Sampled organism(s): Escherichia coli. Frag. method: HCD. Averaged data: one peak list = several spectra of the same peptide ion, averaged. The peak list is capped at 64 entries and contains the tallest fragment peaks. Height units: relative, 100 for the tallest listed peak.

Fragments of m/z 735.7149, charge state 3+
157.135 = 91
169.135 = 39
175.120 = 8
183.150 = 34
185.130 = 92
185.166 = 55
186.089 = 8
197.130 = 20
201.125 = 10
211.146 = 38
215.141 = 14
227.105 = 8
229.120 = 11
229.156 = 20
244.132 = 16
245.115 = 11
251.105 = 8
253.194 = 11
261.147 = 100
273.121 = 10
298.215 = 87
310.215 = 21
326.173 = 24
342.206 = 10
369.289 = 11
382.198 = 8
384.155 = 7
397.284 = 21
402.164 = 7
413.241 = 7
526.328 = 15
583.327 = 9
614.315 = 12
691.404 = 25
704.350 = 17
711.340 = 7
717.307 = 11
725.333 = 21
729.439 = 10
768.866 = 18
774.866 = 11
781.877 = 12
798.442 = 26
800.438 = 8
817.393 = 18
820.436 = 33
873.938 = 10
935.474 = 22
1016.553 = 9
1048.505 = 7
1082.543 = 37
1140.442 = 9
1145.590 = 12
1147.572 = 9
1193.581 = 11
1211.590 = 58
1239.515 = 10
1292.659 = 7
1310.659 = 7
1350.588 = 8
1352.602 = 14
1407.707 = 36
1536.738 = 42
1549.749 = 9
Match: AILVESGQPVEFDEPLVVIE plus a sodium ion in place of a proton (+21.982 Da), site not determined, 98%
Protein match: Biotin carboxyl carrier protein of acetyl-CoA carboxylase (accB, P0ABD8)
Species: Escherichia coli
Peaks accounted for:
y2 261.147
b2 185.130
a2 157.135
b3 298.215
y10 1211.590
b14 1536.738
internal PV-CO 169.135
internal PL 211.146
y9 1082.543
internal PL-CO 183.150
b8 798.442
internal PVE 326.173
y8 935.474
b4 397.284
internal PLV 310.215
internal PV 197.130
b5 526.328
y10-H2O 1193.581
a4 369.289
internal VE 229.120
y3-H2O 342.206
internal VE-CO 201.125
internal SGQ 273.121
internal EP 227.105
internal GQ 186.089
internal ESGQ 402.164
y11-H2O 1292.659
y11 1310.659